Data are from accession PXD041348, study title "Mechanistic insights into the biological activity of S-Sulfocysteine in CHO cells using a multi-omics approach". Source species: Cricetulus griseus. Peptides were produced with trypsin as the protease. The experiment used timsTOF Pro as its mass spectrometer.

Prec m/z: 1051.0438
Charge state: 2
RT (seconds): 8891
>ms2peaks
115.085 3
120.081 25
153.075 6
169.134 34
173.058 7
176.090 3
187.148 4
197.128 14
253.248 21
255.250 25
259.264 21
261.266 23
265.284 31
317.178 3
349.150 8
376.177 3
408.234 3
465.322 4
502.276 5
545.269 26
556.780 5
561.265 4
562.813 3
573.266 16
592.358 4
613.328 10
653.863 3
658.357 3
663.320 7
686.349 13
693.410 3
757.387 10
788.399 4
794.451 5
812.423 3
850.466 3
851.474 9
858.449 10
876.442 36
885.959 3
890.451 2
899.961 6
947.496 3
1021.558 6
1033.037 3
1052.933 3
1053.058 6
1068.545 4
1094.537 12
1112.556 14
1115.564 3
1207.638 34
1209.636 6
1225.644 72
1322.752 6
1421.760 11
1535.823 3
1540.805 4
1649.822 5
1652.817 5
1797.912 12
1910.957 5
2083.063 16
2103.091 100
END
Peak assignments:
| m/z | ion |
|---|---|
| 120.081 | F immonium |
| 573.266 | internal PVDGGF |
| 592.358 | b3 |
| 693.410 | b4 |
| 794.451 | b5 |
| 851.474 | b6 |
| 858.449 | y9-H2O |
| 876.442 | y9 |
| 1094.537 | b8-H2O |
| 1112.556 | b8 |
| 1207.638 | b9-H2O |
| 1225.644 | b9 |
| 1421.760 | b11 |
| 1797.912 | b15 |
| 1910.957 | b16 |
Putative IDs:
- (+304.21)-SSLTTGC(+57.02)TLPVDGGFLAT, 0.99
Modifications: a TMTpro tag on the N-terminus and carbamidomethylation on C7; Calculated monoisotopic mass: 2100.0734 Da; Backbone bonds with an ion: 9 of 17; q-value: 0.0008